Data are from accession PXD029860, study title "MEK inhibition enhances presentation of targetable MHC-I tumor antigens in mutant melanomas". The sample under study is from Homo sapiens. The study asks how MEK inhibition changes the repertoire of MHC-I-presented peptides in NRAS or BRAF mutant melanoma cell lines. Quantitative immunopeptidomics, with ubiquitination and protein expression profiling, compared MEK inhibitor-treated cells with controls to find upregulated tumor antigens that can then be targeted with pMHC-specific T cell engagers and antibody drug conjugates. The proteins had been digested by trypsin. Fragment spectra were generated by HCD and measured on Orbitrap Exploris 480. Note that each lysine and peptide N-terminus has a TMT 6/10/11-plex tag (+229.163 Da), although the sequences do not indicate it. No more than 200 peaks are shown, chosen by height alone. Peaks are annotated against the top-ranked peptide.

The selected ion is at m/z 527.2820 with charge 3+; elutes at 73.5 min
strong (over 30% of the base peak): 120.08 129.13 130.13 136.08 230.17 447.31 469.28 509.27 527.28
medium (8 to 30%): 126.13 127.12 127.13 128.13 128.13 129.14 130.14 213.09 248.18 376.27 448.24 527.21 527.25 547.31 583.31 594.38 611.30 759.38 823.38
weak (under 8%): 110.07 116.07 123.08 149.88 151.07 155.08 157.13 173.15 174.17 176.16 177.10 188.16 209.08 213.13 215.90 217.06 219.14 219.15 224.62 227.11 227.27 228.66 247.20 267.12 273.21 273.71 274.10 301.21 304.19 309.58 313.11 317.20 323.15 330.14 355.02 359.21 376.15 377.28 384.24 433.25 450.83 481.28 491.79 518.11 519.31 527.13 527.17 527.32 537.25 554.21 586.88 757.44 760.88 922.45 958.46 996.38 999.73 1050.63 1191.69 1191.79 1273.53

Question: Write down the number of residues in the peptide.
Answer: Length: 9 residues.

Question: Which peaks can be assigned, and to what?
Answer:
120.08,Imm-F
126.13,tag reporter
127.12,tag reporter
127.13,tag reporter
128.13,tag reporter
128.13,tag reporter
129.13,tag reporter
129.14,tag reporter
130.13,tag reporter
130.14,tag reporter
136.08,Imm-Y
213.09,internal PD
230.17,tag ion
273.21,a1
301.21,b1
376.15,internal YPD
376.27,y1
377.28,y1 M+1
384.24,b2-64
447.31,y2
448.24,b2
527.28,precursor^3+
547.31,b3-64
583.31,a3
594.38,y3
611.30,b3
757.44,y4
759.38,b5-64
823.38,b5
922.45,b6-64

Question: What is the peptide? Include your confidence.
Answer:
1. AM(+15.99)YPDYFAK [0.99]